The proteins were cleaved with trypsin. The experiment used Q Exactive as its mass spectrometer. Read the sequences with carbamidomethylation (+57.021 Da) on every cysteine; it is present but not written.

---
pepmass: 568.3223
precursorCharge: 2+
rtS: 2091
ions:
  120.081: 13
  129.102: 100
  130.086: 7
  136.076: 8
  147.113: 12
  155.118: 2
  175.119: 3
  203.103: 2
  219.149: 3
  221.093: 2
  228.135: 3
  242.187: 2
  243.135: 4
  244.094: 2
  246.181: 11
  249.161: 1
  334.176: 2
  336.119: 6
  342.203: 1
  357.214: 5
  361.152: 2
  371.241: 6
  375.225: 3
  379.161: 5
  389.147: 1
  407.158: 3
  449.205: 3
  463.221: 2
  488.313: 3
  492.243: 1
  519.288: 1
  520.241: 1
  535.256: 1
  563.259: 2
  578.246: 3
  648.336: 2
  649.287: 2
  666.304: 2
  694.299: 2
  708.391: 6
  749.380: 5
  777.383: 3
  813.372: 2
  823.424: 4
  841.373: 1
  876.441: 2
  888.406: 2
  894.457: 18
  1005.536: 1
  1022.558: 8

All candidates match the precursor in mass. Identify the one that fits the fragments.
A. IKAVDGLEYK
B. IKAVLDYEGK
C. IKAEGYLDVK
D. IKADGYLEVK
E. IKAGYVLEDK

D (IKADGYLEVK). Matched ions (b and y): 5 for A, 5 for B, 6 for C, 11 for D and 5 for E.

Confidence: 99%
Peak labels:
y1-H2O: 129.102
y1-NH3: 130.086
Y immonium: 136.076
y1: 147.113
b2: 242.187
b5++: 243.135
int. ADG: 244.094
y2: 246.181
int. GYL: 334.176
int. DGY: 336.119
int. LEV: 342.203
y3-H2O: 357.214
y3: 375.225
int. ADGY: 407.158
int. DGYL: 449.205
int. GYLE: 463.221
y4: 488.313
b6: 648.336
y6: 708.391
y7: 823.424
y8-H2O: 876.441
y8: 894.457
y9-NH3: 1005.536
y9: 1022.558
Further peaks fit a co-eluting peptide: VFTGDEDPVR [z=2] - y1 175.119, y3 371.241, b5 520.241, b6 649.287, y8 888.406